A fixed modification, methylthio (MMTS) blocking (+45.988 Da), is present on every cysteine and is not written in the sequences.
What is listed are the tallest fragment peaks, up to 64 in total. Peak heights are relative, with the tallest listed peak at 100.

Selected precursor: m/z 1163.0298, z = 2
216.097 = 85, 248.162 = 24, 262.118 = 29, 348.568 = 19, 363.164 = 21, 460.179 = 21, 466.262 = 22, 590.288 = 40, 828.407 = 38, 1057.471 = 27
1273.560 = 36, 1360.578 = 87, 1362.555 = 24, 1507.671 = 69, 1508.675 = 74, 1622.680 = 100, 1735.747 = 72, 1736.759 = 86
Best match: TNFNLLDFSTDNDSSTSAFTK (99%)
Modifications: none
Elemental formula: C100H149N25O39
Calculated mass: 2324.0445 Da
Precursor mass error: +0.3 ppm
Intensity explained: 95%
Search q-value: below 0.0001
Source protein: Glutathione transferase 3 (GTT3, P39996)
Location: 137-157
Protein's organism: Saccharomyces cerevisiae
Precursor neutral mass: 2324.045 Da
Annotated peaks: 216.097 -> b2; 248.162 -> y2; 262.118 -> int(NF); 363.164 -> b3; 460.179 -> b4-NH3; 466.262 -> y4; 590.288 -> b5; 828.407 -> y8; 1057.471 -> y10; 1273.560 -> y12; 1360.578 -> y13; 1507.671 -> y14; 1508.675 -> y14+i; 1622.680 -> y15; 1735.747 -> y16; 1736.759 -> y16+i

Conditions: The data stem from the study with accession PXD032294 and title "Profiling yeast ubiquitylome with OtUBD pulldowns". The sample under study is from Saccharomyces cerevisiae. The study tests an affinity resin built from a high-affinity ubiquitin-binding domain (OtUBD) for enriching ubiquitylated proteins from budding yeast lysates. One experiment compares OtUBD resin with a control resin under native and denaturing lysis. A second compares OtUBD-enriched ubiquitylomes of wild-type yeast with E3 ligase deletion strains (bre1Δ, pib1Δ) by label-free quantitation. Recorded for this sample: material: whole cell lysate, affinity pulldown eluate; medium: YPD; time: mid-exponential phase. Proteins were digested with trypsin. Run on Q Exactive.